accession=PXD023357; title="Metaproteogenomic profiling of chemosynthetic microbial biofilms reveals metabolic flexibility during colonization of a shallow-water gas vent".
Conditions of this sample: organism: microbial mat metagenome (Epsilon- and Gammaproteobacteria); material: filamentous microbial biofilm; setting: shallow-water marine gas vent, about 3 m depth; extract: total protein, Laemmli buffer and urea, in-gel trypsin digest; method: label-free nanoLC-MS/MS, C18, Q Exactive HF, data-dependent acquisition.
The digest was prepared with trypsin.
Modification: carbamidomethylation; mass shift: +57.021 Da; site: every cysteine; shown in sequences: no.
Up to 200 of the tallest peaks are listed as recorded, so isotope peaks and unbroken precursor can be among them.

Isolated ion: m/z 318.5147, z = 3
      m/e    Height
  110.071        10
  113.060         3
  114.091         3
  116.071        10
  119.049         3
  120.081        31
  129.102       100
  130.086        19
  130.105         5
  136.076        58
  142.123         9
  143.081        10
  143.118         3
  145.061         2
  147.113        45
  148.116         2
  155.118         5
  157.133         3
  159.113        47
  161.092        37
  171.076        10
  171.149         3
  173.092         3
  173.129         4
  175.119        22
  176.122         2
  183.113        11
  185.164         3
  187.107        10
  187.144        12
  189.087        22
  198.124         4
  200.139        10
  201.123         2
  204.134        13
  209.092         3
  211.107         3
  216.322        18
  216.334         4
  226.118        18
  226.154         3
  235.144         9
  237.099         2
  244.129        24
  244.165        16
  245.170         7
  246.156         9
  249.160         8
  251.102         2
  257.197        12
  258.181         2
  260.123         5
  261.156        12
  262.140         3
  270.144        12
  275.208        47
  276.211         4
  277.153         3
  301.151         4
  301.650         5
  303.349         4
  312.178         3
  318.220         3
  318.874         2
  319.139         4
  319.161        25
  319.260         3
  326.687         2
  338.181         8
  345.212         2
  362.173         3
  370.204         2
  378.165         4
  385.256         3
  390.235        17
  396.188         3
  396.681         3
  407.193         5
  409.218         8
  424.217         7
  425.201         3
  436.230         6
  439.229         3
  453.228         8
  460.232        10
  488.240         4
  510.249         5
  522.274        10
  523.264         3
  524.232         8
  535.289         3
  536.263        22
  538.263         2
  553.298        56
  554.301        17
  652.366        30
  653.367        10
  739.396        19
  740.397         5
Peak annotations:
- y1 +K, 147.113
- y2 +K, 275.208
- y3 +D, 390.235
- y4 +Y, 553.298
- y4^2, 277.153
- y5 +V, 652.366
- y5^2, 326.687
- y6 +S, 739.396
- y6^2, 370.204
- y1-H2O, 129.102
- y1-NH3, 130.086
- y2-H2O, 257.197
- y2-NH3, 258.181
- y3-NH3^2, 187.107
- y4-H2O, 535.289
- a2, 187.144
- internal VYD, 378.165
- internal YDK, 407.193
- immonium Y, 136.076
- y1-H2O iso1, 130.105
- y1 iso1, 148.116
- y2 iso1, 276.211
- y4 iso1, 554.301
- y5 iso1, 653.367
- y6 iso1, 740.397
Best candidate: ITSVYDKK (secure)
Mods: none
Molecular formula: C43H72N10O14
Theoretical neutral mass: 952.5229 Da
Precursor error: -0.7 ppm
Share of listed intensity explained: 44%
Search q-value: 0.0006
Observed mass: 952.522 Da